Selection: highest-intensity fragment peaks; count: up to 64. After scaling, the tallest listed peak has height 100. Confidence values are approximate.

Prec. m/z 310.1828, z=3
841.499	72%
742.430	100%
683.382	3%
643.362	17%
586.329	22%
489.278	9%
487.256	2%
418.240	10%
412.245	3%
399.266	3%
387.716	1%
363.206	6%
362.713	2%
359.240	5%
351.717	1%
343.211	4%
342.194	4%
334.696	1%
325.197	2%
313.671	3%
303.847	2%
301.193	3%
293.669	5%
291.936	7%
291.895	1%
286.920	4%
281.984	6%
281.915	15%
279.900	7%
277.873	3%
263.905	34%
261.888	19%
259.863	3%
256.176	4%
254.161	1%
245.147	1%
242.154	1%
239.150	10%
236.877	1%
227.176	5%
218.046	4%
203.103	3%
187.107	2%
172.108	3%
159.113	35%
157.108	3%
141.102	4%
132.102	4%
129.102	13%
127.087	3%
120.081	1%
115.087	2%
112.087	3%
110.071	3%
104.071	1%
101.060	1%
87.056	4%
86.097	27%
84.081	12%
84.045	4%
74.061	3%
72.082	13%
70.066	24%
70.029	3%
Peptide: SVRPASRGV, 0.98
Modified residues: none
Chemical formula: C38H69N15O12
Intensity explained: 55%
Cleavages seen: 5 of 8
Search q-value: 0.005
Protein match: Cytospin-B (SPECC1, Q5M775)
Position in protein: 873-881
Stretches of unproven order: S6-V9
Assigned peaks: Imm-P at 70.066; Imm-V at 72.082; Imm-R-NH3 at 112.087; a2 at 159.113; b3++ at 172.108; b2 at 187.107; int RP at 254.161; int VR at 256.176; y6++ at 293.669; b3-H2O at 325.197; b3 at 343.211; y7-H2O++ at 362.713; y7-NH3++ at 363.206; y8-H2O++ at 412.245; y4 at 418.240; y5 at 489.278; y6 at 586.329; y7 at 742.430; y8 at 841.499

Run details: The sample was obtained from Homo sapiens. The peptides were measured without protease digestion. The instrument used was orbitrap.